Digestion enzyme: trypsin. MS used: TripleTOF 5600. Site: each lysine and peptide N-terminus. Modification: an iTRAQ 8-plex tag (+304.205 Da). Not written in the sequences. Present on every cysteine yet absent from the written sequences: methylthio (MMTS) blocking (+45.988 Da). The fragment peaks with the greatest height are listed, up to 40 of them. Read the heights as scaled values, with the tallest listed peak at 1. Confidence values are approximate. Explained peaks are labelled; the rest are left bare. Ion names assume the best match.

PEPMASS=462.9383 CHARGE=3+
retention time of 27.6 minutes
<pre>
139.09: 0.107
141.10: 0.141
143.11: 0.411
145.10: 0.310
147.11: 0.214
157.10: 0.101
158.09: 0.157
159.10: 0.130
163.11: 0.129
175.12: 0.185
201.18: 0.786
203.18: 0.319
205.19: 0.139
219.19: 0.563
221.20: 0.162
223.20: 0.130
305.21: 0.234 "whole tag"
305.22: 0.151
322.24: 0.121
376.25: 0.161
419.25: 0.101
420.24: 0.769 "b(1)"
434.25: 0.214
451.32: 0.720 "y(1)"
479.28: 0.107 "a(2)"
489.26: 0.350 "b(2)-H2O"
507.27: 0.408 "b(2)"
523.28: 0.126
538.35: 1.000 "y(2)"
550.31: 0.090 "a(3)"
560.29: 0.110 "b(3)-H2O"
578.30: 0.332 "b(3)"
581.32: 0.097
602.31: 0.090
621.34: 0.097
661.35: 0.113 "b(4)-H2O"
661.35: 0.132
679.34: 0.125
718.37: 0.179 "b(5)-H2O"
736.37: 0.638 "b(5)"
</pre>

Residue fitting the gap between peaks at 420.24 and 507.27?
Peak-to-peak difference 87.03; matches serine (S), residue mass 87.03.

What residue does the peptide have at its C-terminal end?
K, lysine.

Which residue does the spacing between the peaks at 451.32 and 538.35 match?
The residue mass of serine (S) is 87.03, which matches the gap of 87.03.

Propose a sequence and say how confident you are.
1. DSATGLSK, confident

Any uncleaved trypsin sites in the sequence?
Missed cleavages: none.

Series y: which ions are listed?
y1 and y2.

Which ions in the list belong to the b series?
b1, b2, b3 and b5.

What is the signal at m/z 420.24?
m/z 420.24 corresponds to b(1), i.e. the first residue (D), charge 1+.